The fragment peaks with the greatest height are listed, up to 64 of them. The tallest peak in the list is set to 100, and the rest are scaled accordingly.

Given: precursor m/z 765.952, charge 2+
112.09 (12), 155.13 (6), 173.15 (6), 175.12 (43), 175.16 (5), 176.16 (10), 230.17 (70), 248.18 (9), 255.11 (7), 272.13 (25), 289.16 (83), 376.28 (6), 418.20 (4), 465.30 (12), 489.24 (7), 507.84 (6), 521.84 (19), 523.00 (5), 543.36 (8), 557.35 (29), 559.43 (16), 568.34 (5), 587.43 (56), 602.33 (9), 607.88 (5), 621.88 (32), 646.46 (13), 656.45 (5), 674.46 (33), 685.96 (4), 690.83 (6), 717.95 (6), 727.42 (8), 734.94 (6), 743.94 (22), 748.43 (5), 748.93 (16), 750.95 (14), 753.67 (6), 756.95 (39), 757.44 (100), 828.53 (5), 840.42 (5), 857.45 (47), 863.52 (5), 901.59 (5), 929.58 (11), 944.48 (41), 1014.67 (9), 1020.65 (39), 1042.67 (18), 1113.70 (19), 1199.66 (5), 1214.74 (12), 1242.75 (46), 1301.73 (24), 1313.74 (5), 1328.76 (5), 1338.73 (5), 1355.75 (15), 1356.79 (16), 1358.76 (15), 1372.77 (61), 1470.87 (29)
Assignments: 175.12 [y1 +R], 289.16 [y2 +N], 418.20 [y3 +E], 489.24 [y4 +A], 602.33 [y5 +L], 857.45 [y8 +PGT], 944.48 [y9 +S], 587.43 [b1 +(tmt)-K(tmt)], 674.46 [b2 +S], 828.53 [b4 +PG], 929.58 [b5 +T], 465.30 [b5++], 1042.67 [b6 +L], 521.84 [b6++], 1113.70 [b7 +A], 557.35 [b7++], 1242.75 [b8 +E], 621.88 [b8++], 1356.79 [b9 +N], 272.13 [y2-NH3], 840.42 [y8-NH3], 656.45 [b2-H2O], 559.43 [a1], 646.46 [a2], 901.59 [a5], 1014.67 [a6], 1214.74 [a8], 756.95 [parent-H2O++], 757.44 [parent-NH3++], 112.09 [Imm-R-NH3], 230.17 [cleaved tag]
Call: (tmt)-K(tmt)SPGTLAENR (prob. 99%)
PTMs: a TMT 6/10/11-plex tag on the N-terminus and a TMT 6/10/11-plex tag on K1 | Bond coverage: 8 of 9 | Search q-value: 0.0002 | Taxon: Staphylococcus aureus | Precursor neutral mass: 1529.889 Da | Residues the ladder does not order: P3-G4

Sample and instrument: This sample is of Staphylococcus aureus origin. Digest: trypsin. Instrument of acquisition: Q Exactive.